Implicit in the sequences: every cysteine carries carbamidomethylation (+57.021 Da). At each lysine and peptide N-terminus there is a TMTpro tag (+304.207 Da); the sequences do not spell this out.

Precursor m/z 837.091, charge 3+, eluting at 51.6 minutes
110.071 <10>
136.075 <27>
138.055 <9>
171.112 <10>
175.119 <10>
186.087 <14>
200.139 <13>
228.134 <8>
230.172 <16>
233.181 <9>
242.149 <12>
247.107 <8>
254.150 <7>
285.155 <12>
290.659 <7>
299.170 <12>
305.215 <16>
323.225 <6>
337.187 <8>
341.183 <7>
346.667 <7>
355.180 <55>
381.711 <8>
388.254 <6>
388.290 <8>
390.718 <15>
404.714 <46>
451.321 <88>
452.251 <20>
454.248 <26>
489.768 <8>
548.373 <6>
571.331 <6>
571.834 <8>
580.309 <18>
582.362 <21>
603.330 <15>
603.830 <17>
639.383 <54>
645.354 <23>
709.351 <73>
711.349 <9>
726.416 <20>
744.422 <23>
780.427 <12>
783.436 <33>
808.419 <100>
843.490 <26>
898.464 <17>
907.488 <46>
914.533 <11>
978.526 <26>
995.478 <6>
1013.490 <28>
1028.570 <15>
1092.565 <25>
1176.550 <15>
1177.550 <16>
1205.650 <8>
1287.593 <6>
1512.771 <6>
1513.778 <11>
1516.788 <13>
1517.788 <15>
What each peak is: 136.08 -> Y immonium, 171.11 -> int. VA, 186.09 -> int. AN, 200.14 -> int. NL-CO, 228.13 -> int. NL, 242.15 -> int. LQ, 285.16 -> int. VAN, 299.17 -> int. ANL, 305.22 -> intact tag, 451.32 -> y1, 452.25 -> b1, 580.31 -> b2, 582.36 -> y2, 639.38 -> y3, 645.35 -> b3-CH4SO, 709.35 -> b3, 726.42 -> y4, 744.42 -> b4-CH4SO, 780.43 -> a4, 783.44 -> y5, 808.42 -> b4, 843.49 -> b5-CH4SO, 898.46 -> y6, 907.49 -> b5, 914.53 -> b6-CH4SO, 978.53 -> b6, 995.48 -> y7-H2O, 1013.49 -> y7, 1028.57 -> b7-CH4SO, 1092.57 -> b7, 1176.55 -> y8, 1177.55 -> y8 isotope, 1205.65 -> b8, 1287.59 -> y9-NH3
Leading candidate: M[+15.9949]QEVVANLQYDDGSGMK (prob. 99%)
Theoretical neutral mass: 2508.2486 Da
Share of listed intensity explained: 69%
Cleavages seen: 16 of 16
Source protein: DNA damage-binding protein 1 (DDB1, Q16531)
Organism: Homo sapiens
Precursor neutral mass: 2508.251 Da

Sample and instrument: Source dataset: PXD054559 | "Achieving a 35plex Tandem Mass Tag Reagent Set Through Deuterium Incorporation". Derived from Homo sapiens. Sample details: material: cells. The digestion used trypsin. Fragmented using HCD.